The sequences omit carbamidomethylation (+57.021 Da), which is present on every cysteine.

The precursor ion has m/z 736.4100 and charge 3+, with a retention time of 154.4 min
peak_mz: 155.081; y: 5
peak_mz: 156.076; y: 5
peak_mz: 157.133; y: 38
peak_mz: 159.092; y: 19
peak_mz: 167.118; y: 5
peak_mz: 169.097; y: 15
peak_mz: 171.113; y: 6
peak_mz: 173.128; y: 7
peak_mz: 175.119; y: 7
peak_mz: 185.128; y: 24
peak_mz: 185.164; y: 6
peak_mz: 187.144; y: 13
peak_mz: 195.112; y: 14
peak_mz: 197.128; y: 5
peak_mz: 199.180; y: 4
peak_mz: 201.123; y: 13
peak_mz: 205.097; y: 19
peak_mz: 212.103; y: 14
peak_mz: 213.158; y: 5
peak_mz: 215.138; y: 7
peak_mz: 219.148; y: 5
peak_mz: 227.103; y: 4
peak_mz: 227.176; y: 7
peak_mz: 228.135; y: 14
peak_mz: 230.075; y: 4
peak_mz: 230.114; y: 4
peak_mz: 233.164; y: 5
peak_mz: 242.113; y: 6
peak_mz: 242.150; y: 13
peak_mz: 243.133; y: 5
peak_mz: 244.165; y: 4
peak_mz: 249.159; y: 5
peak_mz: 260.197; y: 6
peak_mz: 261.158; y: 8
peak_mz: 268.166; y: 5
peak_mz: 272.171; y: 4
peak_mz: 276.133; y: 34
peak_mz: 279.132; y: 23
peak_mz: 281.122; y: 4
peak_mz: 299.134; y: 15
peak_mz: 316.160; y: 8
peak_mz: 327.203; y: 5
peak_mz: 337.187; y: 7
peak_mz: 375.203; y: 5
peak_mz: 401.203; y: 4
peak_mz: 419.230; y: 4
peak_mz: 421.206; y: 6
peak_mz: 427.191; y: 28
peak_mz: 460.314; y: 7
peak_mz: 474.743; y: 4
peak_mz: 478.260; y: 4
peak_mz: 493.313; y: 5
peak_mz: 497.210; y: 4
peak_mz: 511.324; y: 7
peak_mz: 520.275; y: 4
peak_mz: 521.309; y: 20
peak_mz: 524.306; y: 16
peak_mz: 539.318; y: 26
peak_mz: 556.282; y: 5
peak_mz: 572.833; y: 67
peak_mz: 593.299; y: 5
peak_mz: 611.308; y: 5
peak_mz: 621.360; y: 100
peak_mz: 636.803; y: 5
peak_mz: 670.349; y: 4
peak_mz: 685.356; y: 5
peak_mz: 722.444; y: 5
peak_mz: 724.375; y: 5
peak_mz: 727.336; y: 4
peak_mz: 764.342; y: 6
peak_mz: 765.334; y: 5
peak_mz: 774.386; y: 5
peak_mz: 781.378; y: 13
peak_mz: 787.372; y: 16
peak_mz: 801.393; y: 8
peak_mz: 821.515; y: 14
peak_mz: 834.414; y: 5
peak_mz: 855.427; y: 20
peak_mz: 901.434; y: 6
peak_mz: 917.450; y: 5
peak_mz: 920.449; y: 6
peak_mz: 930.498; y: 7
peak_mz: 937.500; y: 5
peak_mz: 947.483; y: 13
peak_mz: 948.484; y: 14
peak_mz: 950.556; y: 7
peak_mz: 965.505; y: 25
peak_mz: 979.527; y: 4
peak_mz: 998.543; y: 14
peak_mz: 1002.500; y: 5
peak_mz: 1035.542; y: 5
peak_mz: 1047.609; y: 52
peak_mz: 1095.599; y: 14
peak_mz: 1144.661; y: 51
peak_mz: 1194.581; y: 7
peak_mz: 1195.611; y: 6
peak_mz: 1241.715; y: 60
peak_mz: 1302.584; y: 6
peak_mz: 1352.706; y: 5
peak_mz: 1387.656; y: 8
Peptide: ALGPSLPNSQPPPEVYVSLIK via the M+1 peak, probability 90%
Molecular formula: C102H164N24O30 | Calculated monoisotopic mass: 2205.2045 Da | Cleavages seen: 12 of 20 | Precursor neutral mass: 2206.208 Da (M+1 peak) | Order taken from the database: A1-L2, P4-L6, P7-Q10, Y16-V17, I20-K21
Peak assignments: y(2) = 260.20, y(3)^2+ = 187.14, y(4) = 460.31, y(6) = 722.44, y(7) = 821.52, y(8) = 950.56, y(9) = 1047.61, y(9)^2+ = 524.31, y(10) = 1144.66, y(10)^2+ = 572.83, y(11) = 1241.72, y(11)^2+ = 621.36, b(2) = 185.13, b(3) = 242.15, b(6) = 539.32, b(10) = 965.51, b(2)-18 = 167.12, b(6)-18 = 521.31, b(10)-17 = 948.48, a(2) = 157.13, a(6) = 511.32, int(GP) = 155.08, int(LG) = 171.11, int(SL-28) = 173.13, int(PP) = 195.11, int(LI-28) = 199.18, int(SL) = 201.12, int(PN) = 212.10, int(PE) = 227.10, int(LI) = 227.18, int(GPS) = 242.11, int(LGP) = 268.17, int(PNS-18) = 281.12, int(PNS) = 299.13, int(PPPE) = 421.21, int(PNSQ) = 427.19, int(PPPEV) = 520.28, int(PPEVYV) = 685.36

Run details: The sample was sourced from Homo sapiens. Sample details: material: cultured cells; medium: RPMI 1640 with 10% fetal calf serum. Proteins were proteolysed with trypsin. Fragmentation | HCD.